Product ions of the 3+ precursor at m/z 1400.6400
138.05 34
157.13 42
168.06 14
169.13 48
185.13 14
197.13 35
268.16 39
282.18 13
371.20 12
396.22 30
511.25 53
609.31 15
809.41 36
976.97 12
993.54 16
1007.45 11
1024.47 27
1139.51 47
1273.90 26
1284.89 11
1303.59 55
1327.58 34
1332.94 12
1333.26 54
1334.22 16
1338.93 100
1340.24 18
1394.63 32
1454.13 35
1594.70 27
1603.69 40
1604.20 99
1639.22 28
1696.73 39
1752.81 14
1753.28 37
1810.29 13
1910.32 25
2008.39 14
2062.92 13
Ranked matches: {"AIPVAQDLN(deam)APSDWDSRGKDSYETSQLDDQSAETHSHK": "80%", "AIPVAQ(deam)DLNAPSDWDSRGKDSYETSQLDDQSAETHSHK": "5%"}
Source protein: Osteopontin (SPP1, P10451)
Residues: 204-241
Organism: Homo sapiens
Observed mass: 4198.898 Da
Labelled peaks, taking the likeliest candidate: 157.13 a2; 169.13 int. PV-CO; 185.13 b2; 197.13 int. PV; 268.16 int. PVA; 282.18 b3; 371.20 y3; 396.22 int. PVAQ; 511.25 int. PVAQD; 609.31 y5; 1007.45 y9-NH3; 1024.47 y9; 1139.51 y10; 1303.59 y23++; 1394.63 prec-H2O+++; 1454.13 y25++; 1594.70 y28-H2O++; 1603.69 y28++; 1604.20 y28++ 13C; 1639.22 y29++; 1696.73 y30++; 1753.28 y31++; 1910.32 y34++; 2008.39 y36++; 2062.92 y18

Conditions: The specimen is from Homo sapiens. The sample: material: urine; clinical group: healthy; extract: protein fraction (ultrafiltration retentate, digested); fraction: fraction 7-9; method: LC-MS/MS, Q Exactive. Frag. method: HCD.